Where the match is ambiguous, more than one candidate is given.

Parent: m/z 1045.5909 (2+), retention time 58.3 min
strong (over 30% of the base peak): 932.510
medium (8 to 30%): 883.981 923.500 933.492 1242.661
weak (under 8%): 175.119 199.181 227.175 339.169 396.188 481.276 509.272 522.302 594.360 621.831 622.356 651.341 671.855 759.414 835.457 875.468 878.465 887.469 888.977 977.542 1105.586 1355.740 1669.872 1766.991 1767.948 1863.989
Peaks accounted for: 932.510 is y17^2+, 883.981 is y16^2+, 1242.661 is y10, 923.500 is y17-18^2+, 199.181 is a2, 835.457 is y15^2+, 1355.740 is y11, 509.272 is internal PPGSGI, 622.356 is b7, 227.175 is b2, 522.302 is y4, 175.119 is y1, 1105.586 is y9, 977.542 is y8, 594.360 is a7, 878.465 is y7, 1863.989 is y17, 339.169 is internal PPGS, 651.341 is y5, 875.468 is y16-17^2+, 1669.872 is y15, 621.831 is y10^2+, 396.188 is internal PPGSG
Proposed peptide: IIPPGSGIIHQVNLEYLAR
Probability: 99%
Chemical formula: C96H156N26O26
Calculated monoisotopic mass: 2089.1684 Da
Precursor error: -0.6 ppm
Explained intensity: 88%
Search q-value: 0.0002
Observed mass: 2089.167 Da

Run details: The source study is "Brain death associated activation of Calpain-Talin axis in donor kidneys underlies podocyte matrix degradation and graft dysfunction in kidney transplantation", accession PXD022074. Sample species: Homo sapiens. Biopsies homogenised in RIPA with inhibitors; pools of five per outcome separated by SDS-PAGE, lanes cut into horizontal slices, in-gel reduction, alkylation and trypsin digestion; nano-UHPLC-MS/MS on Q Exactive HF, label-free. Conditions of this sample: run type: fraction series; material: kidney cortex biopsy, pooled; fraction: gel slice 08. For digestion, trypsin was used. Data acquired on Q Exactive HF.